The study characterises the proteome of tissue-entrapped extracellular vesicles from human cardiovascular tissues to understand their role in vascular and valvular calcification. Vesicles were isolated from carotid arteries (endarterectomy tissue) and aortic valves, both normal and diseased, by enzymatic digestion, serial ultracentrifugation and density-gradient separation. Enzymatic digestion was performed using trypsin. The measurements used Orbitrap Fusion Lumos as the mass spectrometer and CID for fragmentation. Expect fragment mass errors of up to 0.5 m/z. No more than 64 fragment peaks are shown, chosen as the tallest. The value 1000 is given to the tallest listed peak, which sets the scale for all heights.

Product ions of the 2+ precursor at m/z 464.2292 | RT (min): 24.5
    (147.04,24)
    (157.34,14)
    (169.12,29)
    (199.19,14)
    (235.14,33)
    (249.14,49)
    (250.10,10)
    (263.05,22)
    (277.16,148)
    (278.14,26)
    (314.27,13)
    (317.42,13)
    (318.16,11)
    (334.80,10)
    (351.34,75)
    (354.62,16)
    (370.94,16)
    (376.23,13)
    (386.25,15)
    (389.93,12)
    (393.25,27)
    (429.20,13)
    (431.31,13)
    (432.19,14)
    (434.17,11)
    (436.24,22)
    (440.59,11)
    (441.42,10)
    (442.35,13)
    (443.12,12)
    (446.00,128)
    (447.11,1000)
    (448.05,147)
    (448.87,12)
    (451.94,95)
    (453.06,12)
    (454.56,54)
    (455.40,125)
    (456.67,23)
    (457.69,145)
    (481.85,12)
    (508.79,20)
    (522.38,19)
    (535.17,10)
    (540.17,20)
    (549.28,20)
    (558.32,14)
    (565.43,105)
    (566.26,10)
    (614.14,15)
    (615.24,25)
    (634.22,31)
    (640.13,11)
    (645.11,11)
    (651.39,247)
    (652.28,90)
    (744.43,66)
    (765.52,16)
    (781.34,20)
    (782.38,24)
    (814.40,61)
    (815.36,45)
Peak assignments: 147.04: y1 | 393.25: y3 | 651.39: y5 | 814.40: y6 | 277.16: b2 | 249.14: a2 | 455.40: prec-H2O^2 | 652.28: y5 M+1
Sequence: LM(+31.99)EEFVK
Estimated confidence: 85%
PTMs: dioxidation on M2
Chemical formula: C41H66N8O14S
Matched intensity: 23%
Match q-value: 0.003
Neutral mass: 926.444 Da